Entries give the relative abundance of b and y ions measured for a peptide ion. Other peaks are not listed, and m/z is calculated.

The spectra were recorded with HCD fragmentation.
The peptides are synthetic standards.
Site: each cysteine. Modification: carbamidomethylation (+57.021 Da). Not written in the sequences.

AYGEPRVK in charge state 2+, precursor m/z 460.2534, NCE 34
147.113 110 y1
235.108 130 b2
246.181 10 y2
250.171 30 y4++
292.129 70 b3
343.203 20 y6++
424.735 150 y7++
499.335 699 y4
628.378 70 y5
685.399 999 y6
848.462 100 y7

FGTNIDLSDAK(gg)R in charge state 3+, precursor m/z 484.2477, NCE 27
175.119 70 y1
205.097 120 b2
244.651 30 y3++
302.164 40 y4++
306.145 30 b3
345.680 160 y5++
402.222 80 y6++
417.257 160 y2
420.188 130 b4
459.736 30 y7++
488.294 290 y3
533.272 130 b5
573.299 20 y9++
603.321 629 y4
623.823 60 y10++
648.299 420 b6
652.334 90 y11++
690.353 999 y5
761.383 60 b7
803.437 240 y6
918.464 320 y7
963.442 10 b9
1031.548 60 y8

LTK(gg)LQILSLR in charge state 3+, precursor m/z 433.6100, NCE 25
175.119 70 y1
215.139 110 b2
244.663 100 y4++
285.684 50 b4++
288.203 70 y2
301.205 20 y5++
349.713 120 b5++
375.235 839 y3
406.255 50 b6++
457.277 70 b3
488.319 999 y4
506.313 10 b8++
542.846 80 y8++
570.361 100 b4
593.369 90 y9++
601.403 480 y5
698.420 410 b5
729.462 80 y6
811.504 230 b6
842.546 40 y7

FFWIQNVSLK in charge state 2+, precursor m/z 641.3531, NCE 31
147.113 120 y1
260.197 60 y2
295.144 380 b2
347.229 210 y3
446.297 80 y4
481.223 190 b3
494.285 70 y8++
560.340 250 y5
567.819 20 y9++
594.307 20 b4
688.399 659 y6
801.483 829 y7
987.562 999 y8
1134.631 70 y9